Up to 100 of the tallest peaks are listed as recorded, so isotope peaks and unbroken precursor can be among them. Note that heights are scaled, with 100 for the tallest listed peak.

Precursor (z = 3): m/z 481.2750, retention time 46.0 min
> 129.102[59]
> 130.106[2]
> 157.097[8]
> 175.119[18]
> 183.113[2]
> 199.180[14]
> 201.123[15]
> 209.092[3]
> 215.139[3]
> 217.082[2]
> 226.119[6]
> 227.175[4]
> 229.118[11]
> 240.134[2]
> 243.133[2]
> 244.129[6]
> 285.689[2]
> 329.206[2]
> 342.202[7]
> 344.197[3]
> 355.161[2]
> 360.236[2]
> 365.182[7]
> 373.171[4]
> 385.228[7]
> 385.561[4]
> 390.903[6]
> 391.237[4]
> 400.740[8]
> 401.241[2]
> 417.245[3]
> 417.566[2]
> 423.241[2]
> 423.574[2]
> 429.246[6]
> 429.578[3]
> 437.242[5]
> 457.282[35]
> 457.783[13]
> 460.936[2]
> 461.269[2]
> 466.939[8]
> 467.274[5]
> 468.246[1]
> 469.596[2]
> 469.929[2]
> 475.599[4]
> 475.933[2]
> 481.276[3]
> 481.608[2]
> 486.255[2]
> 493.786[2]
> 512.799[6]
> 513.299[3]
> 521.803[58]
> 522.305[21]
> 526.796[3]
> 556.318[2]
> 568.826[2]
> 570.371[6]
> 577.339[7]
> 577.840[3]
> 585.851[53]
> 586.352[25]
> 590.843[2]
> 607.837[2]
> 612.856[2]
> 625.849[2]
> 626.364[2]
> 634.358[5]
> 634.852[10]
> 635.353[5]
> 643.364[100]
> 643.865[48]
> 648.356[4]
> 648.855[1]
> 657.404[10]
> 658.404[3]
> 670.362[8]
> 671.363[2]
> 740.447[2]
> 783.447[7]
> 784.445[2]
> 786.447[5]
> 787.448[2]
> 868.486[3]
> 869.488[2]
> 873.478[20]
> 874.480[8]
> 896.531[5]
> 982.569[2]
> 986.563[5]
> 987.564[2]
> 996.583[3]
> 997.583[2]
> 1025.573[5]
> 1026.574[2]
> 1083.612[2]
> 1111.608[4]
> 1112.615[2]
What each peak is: 175.12 (y1), 417.25 (y3), 344.20 (y5(2+)), 400.74 (y6(2+)), 457.28 (y7(2+)), 521.80 (y8(2+)), 585.85 (y9(2+)), 390.90 (y9(3+)), 643.36 (y10(2+)), 429.25 (y10(3+)), 157.10 (b1), 1025.57 (b8), 634.36 (b10(2+)), 556.32 (y4-NH3), 670.36 (y5-NH3), 783.45 (y6-NH3), 896.53 (y7-NH3), 512.80 (y8-H2O(2+)), 577.34 (y9-NH3(2+)), 634.85 (y10-NH3(2+)), 129.10 (a1), 244.13 (a2), 997.58 (a8), 475.60 (precursor-NH3(3+)), 481.28 (precursor(3+)), 215.14 (int. EL-CO), 243.13 (int. EL), 355.16 (int. DKE-H2O), 373.17 (int. DKE), 486.26 (int. DKEL), 130.11 (a1+i), 391.24 (y9(3+)+i), 401.24 (y6(2+)+i), 429.58 (y10(3+)+i), 457.78 (y7(2+)+i), 475.93 (precursor-NH3(3+)+i), 481.61 (precursor(3+)+i), 513.30 (y8-H2O(2+)+i), 522.31 (y8(2+)+i), 577.84 (y9-NH3(2+)+i), 586.35 (y9(2+)+i), 635.35 (y10-NH3(2+)+i), 643.87 (y10(2+)+i), 671.36 (y5-NH3+i), 1026.57 (b8+i)
Best candidate: [Carbamyl]-IDKELINRIER (secure)
PTMs: carbamylation on the N-terminus; Calculated monoisotopic mass: 1440.8049 Da; Mass error: -1.2 ppm; Explained intensity: 72%; Cleavages seen: 8 of 10; Source protein: Tryptophan--tRNA ligase, cytoplasmic (WARS1, P23381); Protein positions: 112-122; Organism: Homo sapiens; Measured neutral mass: 1440.803 Da
Apparently also in the isolation window: ILDLISESPIKGR, 3+, precursor 480.95. Ions: 227.18 (b2), 342.20 (b3), 360.24 (y3), 570.37 (y5), 657.40 (y6), 784.45 (b7), 786.45 (y7), 873.48 (y8), 986.56 (y9)

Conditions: Material from Homo sapiens was analysed. Sample details: clinical group: histologically normal; time: adult; material: natural killer cells; extract: basic reversed-phase peptide fractionation; method: basic reversed-phase fractionation, LTQ Orbitrap Elite; fraction: 12. Protein cleavage by trypsin. Precursors were fragmented using HCD.